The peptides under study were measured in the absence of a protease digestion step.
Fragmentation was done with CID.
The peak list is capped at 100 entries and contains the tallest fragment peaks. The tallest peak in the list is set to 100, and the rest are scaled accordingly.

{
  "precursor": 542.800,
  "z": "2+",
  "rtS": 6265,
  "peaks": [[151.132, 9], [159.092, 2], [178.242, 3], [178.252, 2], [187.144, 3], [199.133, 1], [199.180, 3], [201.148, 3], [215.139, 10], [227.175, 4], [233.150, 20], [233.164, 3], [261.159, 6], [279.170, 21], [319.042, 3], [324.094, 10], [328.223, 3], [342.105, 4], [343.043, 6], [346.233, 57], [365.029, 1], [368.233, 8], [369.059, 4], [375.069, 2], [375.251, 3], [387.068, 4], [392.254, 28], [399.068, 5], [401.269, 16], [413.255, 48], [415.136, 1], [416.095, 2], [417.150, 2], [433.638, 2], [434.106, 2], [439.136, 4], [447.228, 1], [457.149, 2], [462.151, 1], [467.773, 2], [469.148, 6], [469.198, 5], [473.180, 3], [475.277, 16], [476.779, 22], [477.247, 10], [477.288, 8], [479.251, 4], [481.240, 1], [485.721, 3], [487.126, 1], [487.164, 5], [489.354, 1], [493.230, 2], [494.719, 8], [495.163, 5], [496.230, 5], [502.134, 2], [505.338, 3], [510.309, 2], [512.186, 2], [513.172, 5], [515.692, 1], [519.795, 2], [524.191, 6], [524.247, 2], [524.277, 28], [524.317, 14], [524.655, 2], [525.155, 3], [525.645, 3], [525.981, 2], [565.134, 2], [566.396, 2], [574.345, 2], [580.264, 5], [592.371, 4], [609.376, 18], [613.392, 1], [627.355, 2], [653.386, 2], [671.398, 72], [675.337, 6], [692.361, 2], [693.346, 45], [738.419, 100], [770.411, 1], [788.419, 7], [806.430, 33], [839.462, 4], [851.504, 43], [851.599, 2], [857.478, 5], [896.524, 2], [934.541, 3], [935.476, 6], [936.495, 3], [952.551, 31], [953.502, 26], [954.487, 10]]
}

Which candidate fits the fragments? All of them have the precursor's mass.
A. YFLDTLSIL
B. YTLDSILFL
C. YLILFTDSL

YTLDSILFL, choice B.

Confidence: confident
Annotated peaks: y2-H2O (261.159); y2 (279.170); y3 (392.254); b4 (493.230); y4 (505.338); b5 (580.264); y5 (592.371); b6-H2O (675.337); b6 (693.346); b7-H2O (788.419); b7 (806.430); b8 (953.502)